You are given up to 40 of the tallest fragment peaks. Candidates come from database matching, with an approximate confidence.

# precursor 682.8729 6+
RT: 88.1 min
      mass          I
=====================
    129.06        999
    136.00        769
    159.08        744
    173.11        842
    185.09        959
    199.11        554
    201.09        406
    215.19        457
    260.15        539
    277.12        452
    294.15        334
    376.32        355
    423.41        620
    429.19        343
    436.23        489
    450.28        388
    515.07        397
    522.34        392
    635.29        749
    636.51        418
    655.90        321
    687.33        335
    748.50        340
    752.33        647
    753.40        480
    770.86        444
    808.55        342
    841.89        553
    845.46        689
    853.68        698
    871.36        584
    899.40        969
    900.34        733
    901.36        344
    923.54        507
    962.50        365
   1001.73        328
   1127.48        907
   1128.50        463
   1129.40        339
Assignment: VIDRPGNFVEPTIMTGLAHDSAIVHKETFAPILYVIK (0.90)
Mods: none; Elemental formula: C189H299N47O52S; Error: +0.5 ppm; Explained intensity: 43%; Neutral mass: 4091.194 Da
Fragment assignments:
- y1-18, 129.06
- Y immonium, 136.00
- a2, 185.09
- y2, 260.15
- b8^2+, 450.28
- y4, 522.34
- y5, 635.29
- y6, 748.50
- b7, 752.33
- y23^3+, 841.89
- y7, 845.46
- b8, 899.40
- b10, 1127.48
- b10 13C, 1128.50

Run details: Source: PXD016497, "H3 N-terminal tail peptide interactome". Organism of origin: Xenopus laevis. Experimental condition: material: egg extract; extract: biotinylated H3.3 N-terminal tail peptide pull-down, streptavidin beads. Proteins were proteolysed with trypsin. Setup: Orbitrap Fusion, HCD. Expect fragment mass errors of up to 0.5 m/z.